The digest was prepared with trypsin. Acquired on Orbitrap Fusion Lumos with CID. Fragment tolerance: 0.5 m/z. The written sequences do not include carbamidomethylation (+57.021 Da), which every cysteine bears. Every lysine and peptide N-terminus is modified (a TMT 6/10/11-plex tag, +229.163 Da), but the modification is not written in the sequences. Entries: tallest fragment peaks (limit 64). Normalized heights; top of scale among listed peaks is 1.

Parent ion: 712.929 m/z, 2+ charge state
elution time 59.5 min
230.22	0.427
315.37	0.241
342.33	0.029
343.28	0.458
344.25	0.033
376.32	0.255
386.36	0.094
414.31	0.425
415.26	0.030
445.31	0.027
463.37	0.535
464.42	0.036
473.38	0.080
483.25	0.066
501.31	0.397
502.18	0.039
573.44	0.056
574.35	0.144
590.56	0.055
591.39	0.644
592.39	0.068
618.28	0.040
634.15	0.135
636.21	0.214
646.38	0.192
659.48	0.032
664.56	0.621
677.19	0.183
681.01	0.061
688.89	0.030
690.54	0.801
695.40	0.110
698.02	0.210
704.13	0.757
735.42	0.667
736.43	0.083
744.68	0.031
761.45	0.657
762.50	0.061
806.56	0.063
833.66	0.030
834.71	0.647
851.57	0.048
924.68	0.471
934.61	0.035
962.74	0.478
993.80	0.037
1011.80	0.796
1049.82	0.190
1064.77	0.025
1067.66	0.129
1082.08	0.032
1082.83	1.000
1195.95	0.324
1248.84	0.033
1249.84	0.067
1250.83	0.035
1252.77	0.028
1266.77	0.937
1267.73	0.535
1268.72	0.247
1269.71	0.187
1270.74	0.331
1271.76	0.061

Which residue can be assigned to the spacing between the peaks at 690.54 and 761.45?
gap=70.91; residue=alanine (A); residue mass=71.04

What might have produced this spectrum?
LASYAVQSK - confident

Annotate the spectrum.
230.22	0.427 n/a
315.37	0.241 a1
342.33	0.029 n/a
343.28	0.458 b1
344.25	0.033 n/a
376.32	0.255 y1
386.36	0.094 a2
414.31	0.425 b2
415.26	0.030 b2 isotope
445.31	0.027 y2-H2O
463.37	0.535 y2
464.42	0.036 y2 isotope
473.38	0.080 a3
483.25	0.066 b3-H2O
501.31	0.397 b3
502.18	0.039 b3 isotope
573.44	0.056 y3-H2O
574.35	0.144 y3-NH3
590.56	0.055 n/a
591.39	0.644 y3
592.39	0.068 y3 isotope
618.28	0.040 n/a
634.15	0.135 n/a
636.21	0.214 n/a
646.38	0.192 b4-H2O
659.48	0.032 n/a
664.56	0.621 b4
677.19	0.183 n/a
681.01	0.061 n/a
688.89	0.030 n/a
690.54	0.801 y4
695.40	0.110 n/a
698.02	0.210 n/a
704.13	0.757 precursor-H2O++
735.42	0.667 b5
736.43	0.083 b5 isotope
744.68	0.031 n/a
761.45	0.657 y5
762.50	0.061 y5 isotope
806.56	0.063 a6
833.66	0.030 n/a
834.71	0.647 b6
851.57	0.048 n/a
924.68	0.471 y6
934.61	0.035 a7
962.74	0.478 b7
993.80	0.037 y7-H2O
1011.80	0.796 y7
1049.82	0.190 b8
1064.77	0.025 y8-H2O
1067.66	0.129 n/a
1082.08	0.032 n/a
1082.83	1.000 y8
1195.95	0.324 n/a
1248.84	0.033 n/a
1249.84	0.067 n/a
1250.83	0.035 n/a
1252.77	0.028 n/a
1266.77	0.937 n/a
1267.73	0.535 n/a
1268.72	0.247 n/a
1269.71	0.187 n/a
1270.74	0.331 n/a
1271.76	0.061 n/a